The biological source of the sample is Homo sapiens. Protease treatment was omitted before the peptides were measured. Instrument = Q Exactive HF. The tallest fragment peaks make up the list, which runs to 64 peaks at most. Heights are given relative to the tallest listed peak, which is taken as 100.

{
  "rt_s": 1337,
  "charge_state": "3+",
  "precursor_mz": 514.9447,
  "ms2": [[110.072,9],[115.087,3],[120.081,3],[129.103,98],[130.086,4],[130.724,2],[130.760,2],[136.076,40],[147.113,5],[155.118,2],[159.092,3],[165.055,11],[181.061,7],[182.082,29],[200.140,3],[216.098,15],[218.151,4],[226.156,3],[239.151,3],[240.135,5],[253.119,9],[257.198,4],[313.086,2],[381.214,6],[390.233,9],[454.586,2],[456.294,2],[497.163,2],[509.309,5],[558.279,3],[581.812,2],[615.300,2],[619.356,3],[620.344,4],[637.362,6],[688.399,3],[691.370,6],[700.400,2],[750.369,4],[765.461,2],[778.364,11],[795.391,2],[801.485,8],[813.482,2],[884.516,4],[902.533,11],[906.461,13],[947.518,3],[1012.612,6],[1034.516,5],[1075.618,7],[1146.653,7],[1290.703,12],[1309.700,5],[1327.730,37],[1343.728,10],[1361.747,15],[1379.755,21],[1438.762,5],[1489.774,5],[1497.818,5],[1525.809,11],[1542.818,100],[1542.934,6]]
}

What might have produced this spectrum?
SQWRGYKQKKAY (prob. 99%)

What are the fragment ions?
- 182.082: y1 +Y
- 253.119: y2 +A
- 381.214: y3 +K
- 509.309: y4 +K
- 637.362: y5 +Q
- 765.461: y6 +K
- 1327.730: y10
- 216.098: b2 +SQ
- 558.279: b4 +WR
- 615.300: b5 +G
- 778.364: b6 +Y
- 906.461: b7 +K
- 1034.516: b8 +Q
- 581.812: b9 2+ +K
- 1290.703: b10 +K
- 1361.747: b11 +A
- 620.344: y5-NH3
- 1438.762: y11-NH3
- 1343.728: b11-H2O
- 750.369: a6
- 1542.818: prec
- 456.294: int. QKKA
- 136.076: Y immonium
- 159.092: W immonium